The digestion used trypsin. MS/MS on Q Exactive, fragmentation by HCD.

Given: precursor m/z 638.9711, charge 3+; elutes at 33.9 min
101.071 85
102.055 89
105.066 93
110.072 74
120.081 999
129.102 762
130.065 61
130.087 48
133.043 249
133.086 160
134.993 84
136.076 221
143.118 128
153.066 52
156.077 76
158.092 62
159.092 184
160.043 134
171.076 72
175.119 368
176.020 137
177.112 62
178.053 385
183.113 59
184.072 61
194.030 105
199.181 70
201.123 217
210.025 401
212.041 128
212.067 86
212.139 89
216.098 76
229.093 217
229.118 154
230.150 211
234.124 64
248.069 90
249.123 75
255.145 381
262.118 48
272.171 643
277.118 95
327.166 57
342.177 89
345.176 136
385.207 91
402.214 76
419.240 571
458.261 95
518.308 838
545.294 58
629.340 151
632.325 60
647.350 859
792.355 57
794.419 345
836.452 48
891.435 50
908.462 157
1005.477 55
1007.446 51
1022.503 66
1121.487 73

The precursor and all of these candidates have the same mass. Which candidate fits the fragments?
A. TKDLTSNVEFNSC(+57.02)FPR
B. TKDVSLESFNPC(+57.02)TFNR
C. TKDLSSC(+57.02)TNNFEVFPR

Option: C; peptide: TKDLSSC(+57.02)TNNFEVFPR.

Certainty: 0.99
Interpreted peaks: 175.119 (y1), 272.171 (y2), 419.240 (y3), 518.308 (y4), 647.350 (y5), 794.419 (y6), 908.462 (y7), 1022.503 (y8), 230.150 (b2), 345.176 (b3), 458.261 (b4), 545.294 (b5), 632.325 (b6), 792.355 (b7), 1007.446 (b9), 1121.487 (b10), 158.092 (y1-NH3), 255.145 (y2-NH3), 402.214 (y3-NH3), 629.340 (y5-H2O), 891.435 (y7-NH3), 1005.477 (y8-NH3), 212.139 (b2-H2O), 327.166 (b3-H2O), 183.113 (int. LS-H2O), 201.123 (int. LS), 216.098 (int. TN), 229.093 (int. NN), 229.118 (int. DL), 234.124 (int. NF-CO), 248.069 (int. SC(+57.02)), 249.123 (int. FE-CO), 262.118 (int. NF), 277.118 (int. FE), 102.055 (Imm-E), 120.081 (Imm-F), 133.043 (Imm-C(cam))